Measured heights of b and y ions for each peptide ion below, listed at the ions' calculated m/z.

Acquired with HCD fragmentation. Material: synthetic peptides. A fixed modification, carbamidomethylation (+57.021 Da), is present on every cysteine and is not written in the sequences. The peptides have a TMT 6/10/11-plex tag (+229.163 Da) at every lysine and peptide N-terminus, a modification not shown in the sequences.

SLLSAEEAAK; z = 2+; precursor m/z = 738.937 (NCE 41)
317.202	95	b1
376.276	65	y1
430.286	100	b2
447.313	44	y2
518.350	50	y3
543.370	67	b3
630.402	48	b4
647.393	33	y4
701.440	25	b5
776.435	21	y5
830.482	41	b6
847.472	24	y6
934.504	46	y7
959.525	40	b7
1030.562	27	b8
1047.588	22	y8
1101.599	14	b9
1160.672	9	y9

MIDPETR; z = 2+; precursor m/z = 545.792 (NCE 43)
175.119	30	y1
276.167	78	y2
361.211	38	b1
405.209	1	y3
474.295	15	b2
502.262	100	y4
589.322	67	b3
686.374	2	b4
815.417	4	b5

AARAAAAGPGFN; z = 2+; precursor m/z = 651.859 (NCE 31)
133.061	15	y1
280.129	16	y2
301.207	8	b1
337.151	1	y3
371.232	7	b6++
372.244	3	b2
406.751	10	b7++
434.203	35	y4
435.261	23	b8++
483.788	18	b9++
491.225	20	y5
512.298	63	b10++
528.346	4	b3
562.262	6	y6
585.833	100	b11++
599.383	3	b4
633.299	3	y7
670.420	6	b5
741.457	10	b6
812.494	16	b7
869.515	23	b8
1002.512	3	y11
1023.590	12	b10
1170.658	2	b11

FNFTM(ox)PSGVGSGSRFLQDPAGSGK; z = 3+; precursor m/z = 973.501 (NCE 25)
745.441	100	y6
968.508	25	y18++
1017.034	12	y19++
1087.531	88	b18++

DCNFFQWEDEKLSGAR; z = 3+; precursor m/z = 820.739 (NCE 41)
175.119	51	y1
246.156	5	y2
303.178	12	y3
345.197	49	b1
390.210	21	y4
430.779	11	y6++
495.301	36	y7++
503.294	15	y5
505.228	30	b2
552.814	10	y8++
617.335	3	y9++
619.271	100	b3
710.375	6	y10++
766.339	68	b4
774.404	2	y11++
847.939	3	y12++
860.552	8	y6
913.408	32	b5
921.473	2	y13++
978.494	1	y14++
979.461	2	b11++
989.594	16	y7
1041.466	24	b6
1058.510	4	y15++
1079.519	1	b13++
1104.621	9	y8
1143.549	5	b15++
1227.545	4	b7
1233.664	9	y9
1356.588	4	b8
1419.743	10	y10
1471.615	4	b9
1547.802	3	y11
1600.658	2	b10
1694.870	2	y12

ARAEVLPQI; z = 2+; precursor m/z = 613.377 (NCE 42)
132.102	4	y1
260.160	11	y2
301.207	4	b1
329.198	100	b4++
357.213	28	y3
378.732	34	b5++
435.274	45	b6++
457.308	7	b2
470.297	3	y4
483.800	27	b7++
528.346	3	b3
547.830	11	b8++
657.388	51	b4
756.457	37	b5
869.541	28	b6
1094.652	2	b8

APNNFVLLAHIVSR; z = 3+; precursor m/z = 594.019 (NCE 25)
175.119	21	y1
262.151	9	y2
301.207	9	b1
306.185	32	y5++
341.703	26	y6++
361.219	23	y3
398.245	26	y7++
454.787	51	y8++
474.303	35	y4
611.362	100	y5
626.346	87	b4
653.877	24	b10++
682.399	96	y6
710.419	12	b11++
759.953	15	b12++
773.414	56	b5
795.484	76	y7
803.469	8	b13++
872.483	46	b6
908.568	86	y8
985.567	21	b7
1007.636	22	y9

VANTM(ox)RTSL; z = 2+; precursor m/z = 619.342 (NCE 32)
132.102	6	y1
219.134	31	y2
320.182	11	y3
329.239	100	b1
400.276	35	b2
459.755	35	b6++
476.283	11	y4
510.279	13	b7++
514.319	24	b3
553.795	23	b8++
615.366	36	b4
623.318	4	y5
724.366	2	y6
762.402	12	b5
909.446	27	y8
1019.551	29	b7

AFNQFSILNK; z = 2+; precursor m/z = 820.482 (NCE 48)
301.207	100	b1
376.276	26	y1
448.276	31	b2
490.319	17	y2
562.319	31	b3
603.403	10	y3
690.377	24	b4
716.487	3	y4
803.519	3	y5
837.446	11	b5
924.478	10	b6
950.587	1	y6
1037.562	2	b7

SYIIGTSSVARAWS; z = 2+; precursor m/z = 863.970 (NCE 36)
292.129	7	y2
317.202	69	b1
480.266	100	b2
519.267	5	y4
590.305	7	y5
593.350	97	b3
682.890	42	b11++
706.434	49	b4
718.409	18	b12++
763.455	17	b5
776.405	6	y7
811.449	26	b13++
951.535	5	b7
964.485	9	y9
1021.506	58	y10
1038.567	11	b8
1134.590	50	y11
1137.635	6	b9
1247.674	20	y12
1410.738	14	y13

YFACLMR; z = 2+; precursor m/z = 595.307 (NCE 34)
175.119	100	y1
290.141	3	y4++
393.234	40	b1
419.243	7	y3
540.302	22	b2
579.274	9	y4
611.339	45	b3
650.311	18	y5
771.370	87	b4
797.380	52	y6
884.454	70	b5
1015.494	32	b6

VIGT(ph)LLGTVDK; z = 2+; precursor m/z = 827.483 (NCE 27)
329.239	43	b1
376.276	100	y1
442.323	29	b2
491.303	21	y2
499.344	17	b3
590.371	10	y3
680.358	9	b4
691.419	9	y4
748.440	93	y5
793.442	10	b5
861.524	42	y6
906.526	61	b6
963.548	11	b7
974.608	68	y7
1278.691	22	b10
1325.728	11	y10

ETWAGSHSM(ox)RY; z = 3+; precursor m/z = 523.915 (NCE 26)
182.081	35	y1
355.158	47	y5++
398.674	27	y6++
427.185	39	y7++
460.260	39	b2
462.703	14	y8++
485.218	12	y3
499.748	39	b7++
543.264	16	b8++
572.250	90	y4
646.340	84	b3
709.309	59	y5
717.377	51	b4
774.398	84	b5
796.341	8	y6
853.362	55	y7
861.430	100	b6
924.399	16	y8

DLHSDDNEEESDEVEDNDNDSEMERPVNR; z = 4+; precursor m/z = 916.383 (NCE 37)
175.119	37	y1
298.174	30	b3++
341.690	19	b4++
345.197	33	b1
399.203	30	b5++
451.237	7	y7++
456.717	81	b6++
458.281	56	b2
485.283	52	y4
513.738	78	b7++
559.275	74	y9++
578.259	78	b8++
595.340	44	b3
641.384	15	y5
642.781	33	b9++
673.810	85	y11++
682.372	15	b4
707.302	19	b10++
731.323	7	y12++
788.344	100	y13++
797.399	19	b5
808.331	19	b12++
845.858	37	y14++
872.853	11	b13++
910.379	44	y15++
912.426	30	b6
959.913	41	y16++
1024.435	41	y17++
1026.469	11	b7
1117.542	19	y9
1125.464	48	y19++
1155.512	11	b8
1189.985	22	y20++
1254.507	15	y21++